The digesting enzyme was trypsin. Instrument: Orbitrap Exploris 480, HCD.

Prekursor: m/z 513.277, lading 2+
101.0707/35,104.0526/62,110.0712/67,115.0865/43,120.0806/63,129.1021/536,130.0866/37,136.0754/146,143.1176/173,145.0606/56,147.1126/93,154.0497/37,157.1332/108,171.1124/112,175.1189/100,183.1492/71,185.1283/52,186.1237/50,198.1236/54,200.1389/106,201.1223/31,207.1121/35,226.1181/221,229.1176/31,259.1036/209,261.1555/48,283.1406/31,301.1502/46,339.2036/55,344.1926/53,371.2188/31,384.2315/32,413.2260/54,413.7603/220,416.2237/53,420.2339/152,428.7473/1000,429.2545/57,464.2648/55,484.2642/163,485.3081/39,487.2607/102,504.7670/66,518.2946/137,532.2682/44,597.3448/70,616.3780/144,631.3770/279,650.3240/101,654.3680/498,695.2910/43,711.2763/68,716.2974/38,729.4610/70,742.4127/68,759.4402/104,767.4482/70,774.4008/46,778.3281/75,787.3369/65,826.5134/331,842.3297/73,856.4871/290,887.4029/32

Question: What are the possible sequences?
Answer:
  SGNIGIAHTR (confidence 0.99)

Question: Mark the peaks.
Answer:
H immonium: 110.07
b2: 145.06
y1: 175.12
b3: 259.10
y7++: 384.23
y3: 413.23
y4: 484.26
precursor-NH3++: 504.77
y5: 597.34
y6: 654.37
y7: 767.45

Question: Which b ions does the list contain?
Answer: b2 and b3.

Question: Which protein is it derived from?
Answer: Glutamine--fructose-6-phosphate aminotransferase [isomerizing] (glmS, A0A6N2UIN5, Bacteroides intestinalis), residues 82 to 91.